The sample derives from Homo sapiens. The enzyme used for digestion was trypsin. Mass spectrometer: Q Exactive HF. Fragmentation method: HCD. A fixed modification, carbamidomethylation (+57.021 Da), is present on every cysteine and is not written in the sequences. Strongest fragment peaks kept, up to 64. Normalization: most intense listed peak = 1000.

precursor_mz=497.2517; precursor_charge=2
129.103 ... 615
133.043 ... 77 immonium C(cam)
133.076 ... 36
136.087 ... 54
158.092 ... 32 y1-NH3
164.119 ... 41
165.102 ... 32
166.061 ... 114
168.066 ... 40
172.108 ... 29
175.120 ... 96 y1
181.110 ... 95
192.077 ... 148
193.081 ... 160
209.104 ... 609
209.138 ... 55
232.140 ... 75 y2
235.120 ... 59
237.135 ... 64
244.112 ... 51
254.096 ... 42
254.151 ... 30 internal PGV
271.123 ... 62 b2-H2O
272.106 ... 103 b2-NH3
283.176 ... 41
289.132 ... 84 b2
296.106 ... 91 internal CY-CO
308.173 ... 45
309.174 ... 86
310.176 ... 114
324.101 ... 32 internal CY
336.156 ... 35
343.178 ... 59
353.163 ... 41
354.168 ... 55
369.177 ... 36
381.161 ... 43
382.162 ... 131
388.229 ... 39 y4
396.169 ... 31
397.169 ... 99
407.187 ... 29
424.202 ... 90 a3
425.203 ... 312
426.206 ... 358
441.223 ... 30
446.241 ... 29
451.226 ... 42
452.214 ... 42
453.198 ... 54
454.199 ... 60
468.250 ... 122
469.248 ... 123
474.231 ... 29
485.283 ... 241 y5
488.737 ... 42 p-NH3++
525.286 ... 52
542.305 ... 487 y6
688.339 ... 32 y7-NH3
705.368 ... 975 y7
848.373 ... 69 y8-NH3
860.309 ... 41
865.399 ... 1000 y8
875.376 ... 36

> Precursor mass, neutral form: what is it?
992.489 Da, the result of (m/z minus 1.00728) times 2.

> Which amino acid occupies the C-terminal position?
The residue is arginine (R).

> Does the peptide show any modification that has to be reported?
No, none.

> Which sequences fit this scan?
KCYGPGVGR
Certainty: very high, 99%